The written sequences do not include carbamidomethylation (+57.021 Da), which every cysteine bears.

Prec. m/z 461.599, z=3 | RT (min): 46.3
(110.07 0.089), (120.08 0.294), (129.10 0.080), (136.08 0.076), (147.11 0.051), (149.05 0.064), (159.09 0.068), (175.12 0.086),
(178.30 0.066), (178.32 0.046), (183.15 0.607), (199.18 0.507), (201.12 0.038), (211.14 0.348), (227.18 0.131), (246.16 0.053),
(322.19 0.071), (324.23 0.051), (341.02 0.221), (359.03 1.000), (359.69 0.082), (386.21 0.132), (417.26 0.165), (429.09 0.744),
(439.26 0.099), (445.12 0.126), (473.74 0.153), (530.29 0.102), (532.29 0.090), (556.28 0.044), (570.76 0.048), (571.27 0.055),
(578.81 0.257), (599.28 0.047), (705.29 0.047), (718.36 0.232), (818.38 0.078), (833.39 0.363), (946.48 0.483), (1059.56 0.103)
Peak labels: y1 +K = 147.11, y3 +NR = 417.26, y4 +D = 532.29, y5 +W = 718.36, y5++ = 359.69, y6 +D = 833.39, y7 +I = 946.48, y7++ = 473.74, y8 +I = 1059.56, y8++ = 530.29, y9++ +P = 578.81, y9+++ = 386.21, b2 +IL = 227.18, b3 +P = 324.23, y1-H2O = 129.10, a2 = 199.18, int(PIID) = 439.26, immonium W = 159.09
Proposed peptide: ILPIIDWDNRK, firm
Mods: none; Chemical formula: C64H103N17O17; Share of listed intensity explained: 43%; Cleavages seen: 8 of 10; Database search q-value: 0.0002; Neutral mass: 1381.775 Da

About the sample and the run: Digestion enzyme: trypsin. The fragmentation method was HCD, and the measurements were made on Orbitrap Fusion Lumos.